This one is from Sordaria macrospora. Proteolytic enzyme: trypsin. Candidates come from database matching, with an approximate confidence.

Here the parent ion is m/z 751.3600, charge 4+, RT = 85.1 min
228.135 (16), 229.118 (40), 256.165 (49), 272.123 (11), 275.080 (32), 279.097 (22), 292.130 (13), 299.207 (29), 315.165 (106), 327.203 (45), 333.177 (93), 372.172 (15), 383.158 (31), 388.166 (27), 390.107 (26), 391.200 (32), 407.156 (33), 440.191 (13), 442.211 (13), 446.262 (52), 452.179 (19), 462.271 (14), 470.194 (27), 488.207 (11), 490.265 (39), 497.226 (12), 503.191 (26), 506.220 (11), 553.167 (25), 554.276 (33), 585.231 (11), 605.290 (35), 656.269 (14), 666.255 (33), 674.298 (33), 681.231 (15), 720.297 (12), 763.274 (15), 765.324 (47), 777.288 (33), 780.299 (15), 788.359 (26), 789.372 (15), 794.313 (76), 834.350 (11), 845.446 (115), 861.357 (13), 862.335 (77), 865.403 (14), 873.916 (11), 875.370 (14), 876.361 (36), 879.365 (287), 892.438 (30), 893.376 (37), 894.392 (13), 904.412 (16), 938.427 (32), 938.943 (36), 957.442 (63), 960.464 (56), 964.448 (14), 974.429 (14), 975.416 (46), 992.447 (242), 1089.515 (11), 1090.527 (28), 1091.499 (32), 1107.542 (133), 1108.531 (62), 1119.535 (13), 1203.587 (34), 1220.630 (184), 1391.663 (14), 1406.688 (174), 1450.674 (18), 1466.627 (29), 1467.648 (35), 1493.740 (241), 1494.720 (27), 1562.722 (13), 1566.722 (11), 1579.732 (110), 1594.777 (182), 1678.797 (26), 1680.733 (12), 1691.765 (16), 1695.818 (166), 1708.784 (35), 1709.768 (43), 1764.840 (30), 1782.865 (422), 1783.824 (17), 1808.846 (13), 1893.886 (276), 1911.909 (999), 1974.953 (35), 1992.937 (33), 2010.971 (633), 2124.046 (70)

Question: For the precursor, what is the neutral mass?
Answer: 3001.411 Da; that is (m/z − 1.00728) times 4.

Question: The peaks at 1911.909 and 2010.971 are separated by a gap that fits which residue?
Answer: Here the gap is 99.062, a match for valine (V) with its residue mass of 99.068.

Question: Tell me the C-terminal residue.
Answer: Lysine, i.e. K.

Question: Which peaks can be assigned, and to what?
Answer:
  333.18 y3 +EGK
  446.26 y4 +I
  845.45 y7 +RNE
  960.46 y8 +D
  1107.54 y9 +F
  554.28 y9^2
  1220.63 y10 +L
  1406.69 y11 +W
  1493.74 y12 +S
  1594.78 y13 +T
  1695.82 y14 +T
  1782.87 y15 +S
  1911.91 y16 +E
  2010.97 y17 +V
  2124.05 y18 +L
  1119.54 y19^2 +N
  256.17 b3 +VVG
  327.20 b4 +A
  490.27 b5 +Y
  605.29 b6 +D
  765.32 b7 +C[+57.0215]
  879.37 b8 +N
  992.45 b9 +L
  1091.50 b10 +V
  315.17 y3-H2O
  1089.52 y9-H2O
  1090.53 y9-NH3
  1203.59 y10-NH3
  789.37 y13-NH3^2
  1678.80 y14-NH3
  1764.84 y15-H2O
  1893.89 y16-H2O
  1992.94 y17-H2O
  861.36 b8-H2O
  862.34 b8-NH3
  974.43 b9-H2O
  975.42 b9-NH3
  299.21 a4
  462.27 a5
  964.45 a9
  228.14 int. NL
  229.12 int. VE
  275.08 int. C[+57.0215]N
  279.10 int. YD
  292.13 int. GAY
  388.17 int. C[+57.0215]NL
  390.11 int. DC[+57.0215]N
  391.20 int. VGAY
  407.16 int. GAYD
  503.19 int. DC[+57.0215]NL
  553.17 int. YDC[+57.0215]N

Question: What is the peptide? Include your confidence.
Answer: VVGAYDC[+57.0215]NLVESTTSWLFDRNEIEGK - very strong

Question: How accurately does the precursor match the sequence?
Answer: The calculated value is m/z 751.3605, and the resulting error is -0.6 ppm.

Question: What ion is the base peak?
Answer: Assignment for m/z 1911.909: y16, i.e. the last 16 residues (ESTTSWLFDRNEIEGK), charge 1+.

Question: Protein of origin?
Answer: Curved DNA-binding protein (SMACR_01860, A0A8S8ZYR5), residues 198 to 223.